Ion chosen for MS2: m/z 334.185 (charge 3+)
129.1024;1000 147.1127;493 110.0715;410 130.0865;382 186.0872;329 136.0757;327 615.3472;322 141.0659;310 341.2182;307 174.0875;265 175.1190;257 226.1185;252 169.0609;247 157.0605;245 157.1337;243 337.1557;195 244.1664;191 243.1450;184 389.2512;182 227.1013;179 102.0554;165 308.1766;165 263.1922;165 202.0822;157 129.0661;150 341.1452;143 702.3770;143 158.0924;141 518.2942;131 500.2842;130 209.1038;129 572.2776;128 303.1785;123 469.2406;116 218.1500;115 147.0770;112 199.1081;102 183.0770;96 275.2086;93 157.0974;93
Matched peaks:
147.1127	y1 +K
275.2086	y2 +K
389.2512	y3 +N
518.2942	y4 +E
615.3472	y5 +P
308.1766	y5^2+
702.3770	y6 +S
129.1024	y1-H2O
130.0865	y1-NH3
500.2842	y4-H2O
157.1337	a2
341.1452	internal PEN
469.2406	internal PENK
102.0554	immonium E
Hits:
1. LANSPENKK, confident
Monoisotopic mass: 999.5349 Da; Matched intensity: 42%; Cleavages seen: 6 of 8; Protein's organism: Drosophila melanogaster; Measured neutral mass: 999.533 Da

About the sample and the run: Organism: Drosophila melanogaster. The sample: extract: affinity pull-down. The digest was prepared with trypsin. Acquisition: HCD on Q Exactive.